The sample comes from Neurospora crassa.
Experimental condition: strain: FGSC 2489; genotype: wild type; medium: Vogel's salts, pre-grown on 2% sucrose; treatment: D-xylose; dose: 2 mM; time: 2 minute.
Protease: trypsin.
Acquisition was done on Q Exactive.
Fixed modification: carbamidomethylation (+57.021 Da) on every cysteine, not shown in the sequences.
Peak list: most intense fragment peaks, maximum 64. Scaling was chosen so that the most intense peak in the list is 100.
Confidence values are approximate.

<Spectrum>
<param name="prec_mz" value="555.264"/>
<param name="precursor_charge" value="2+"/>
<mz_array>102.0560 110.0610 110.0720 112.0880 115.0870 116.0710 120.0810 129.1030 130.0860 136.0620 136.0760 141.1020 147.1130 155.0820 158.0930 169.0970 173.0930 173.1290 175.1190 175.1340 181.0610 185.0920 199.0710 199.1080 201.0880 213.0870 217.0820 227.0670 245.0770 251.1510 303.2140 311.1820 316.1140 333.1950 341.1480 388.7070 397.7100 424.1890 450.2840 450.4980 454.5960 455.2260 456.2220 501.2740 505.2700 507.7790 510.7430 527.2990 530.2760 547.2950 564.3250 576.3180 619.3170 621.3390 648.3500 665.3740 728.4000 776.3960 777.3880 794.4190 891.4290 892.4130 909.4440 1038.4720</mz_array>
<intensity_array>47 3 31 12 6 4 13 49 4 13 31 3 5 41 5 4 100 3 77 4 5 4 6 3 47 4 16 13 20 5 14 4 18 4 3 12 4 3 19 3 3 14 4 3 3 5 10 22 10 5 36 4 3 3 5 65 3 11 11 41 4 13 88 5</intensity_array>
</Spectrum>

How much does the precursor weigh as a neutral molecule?
(m/z − 1.00728) × 2 = 1108.513 Da.

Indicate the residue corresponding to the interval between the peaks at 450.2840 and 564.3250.
The gap comes to 114.0410. The residue that fits is asparagine (N), residue mass 114.0429.

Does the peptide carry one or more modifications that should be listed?
Negative.

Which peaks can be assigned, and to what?
mz,ion
102.0560,imm(E)
112.0880,imm(R-NH3)
120.0810,imm(F)
158.0930,y1-NH3
173.0930,a2
175.1190,y1
201.0880,b2
217.0820,internal ED-CO
227.0670,internal ED-H2O
245.0770,internal ED
303.2140,y2
316.1140,b3
333.1950,y5++
388.7070,y6-H2O++
397.7100,y6++
450.2840,y3
455.2260,y7++
510.7430,y8-H2O++
547.2950,y4-NH3
564.3250,y4
648.3500,y5-NH3
665.3740,y5
776.3960,y6-H2O
777.3880,y6-NH3
794.4190,y6
891.4290,y7-H2O
892.4130,y7-NH3
909.4440,y7

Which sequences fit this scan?
AEDETNFKR
Match probability: 99%